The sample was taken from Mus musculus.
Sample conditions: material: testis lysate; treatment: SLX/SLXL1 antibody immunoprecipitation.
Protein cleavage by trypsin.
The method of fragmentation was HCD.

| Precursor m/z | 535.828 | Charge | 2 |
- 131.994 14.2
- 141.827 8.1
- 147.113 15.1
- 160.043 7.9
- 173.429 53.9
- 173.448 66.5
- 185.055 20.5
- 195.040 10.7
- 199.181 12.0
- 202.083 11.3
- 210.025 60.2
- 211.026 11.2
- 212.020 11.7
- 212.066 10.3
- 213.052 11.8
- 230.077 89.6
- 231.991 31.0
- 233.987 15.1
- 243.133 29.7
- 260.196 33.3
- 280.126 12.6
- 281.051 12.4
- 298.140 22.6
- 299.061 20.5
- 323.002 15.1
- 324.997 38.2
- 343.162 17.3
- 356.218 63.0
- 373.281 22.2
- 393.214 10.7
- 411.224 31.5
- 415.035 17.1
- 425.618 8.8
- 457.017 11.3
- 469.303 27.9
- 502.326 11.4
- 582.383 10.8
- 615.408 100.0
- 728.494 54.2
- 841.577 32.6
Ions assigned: 147.113: y_1, 260.196: y_2, 373.281: y_3, 502.326: y_4, 615.408: y_5, 728.494: y_6, 841.577: y_7, 230.077: b_2, 343.162: b_3, 469.303: y_8-H2O 2+, 212.066: b_2-H2O, 213.052: b_2-NH3, 202.083: a_2, 243.133: internal-LE, 356.218: internal-ILE
Rank 1: DNLILELLK
Estimated confidence: 0.99
PTMs: none; Formula: C49H87N11O15; Calculated monoisotopic mass: 1069.6383 Da; Share of listed intensity explained: 50%; Bonds covered: 7 of 8; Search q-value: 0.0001; Protein: V-type proton ATPase subunit E 2 (Atp6v1e2, Q9D593); Organism: Mus musculus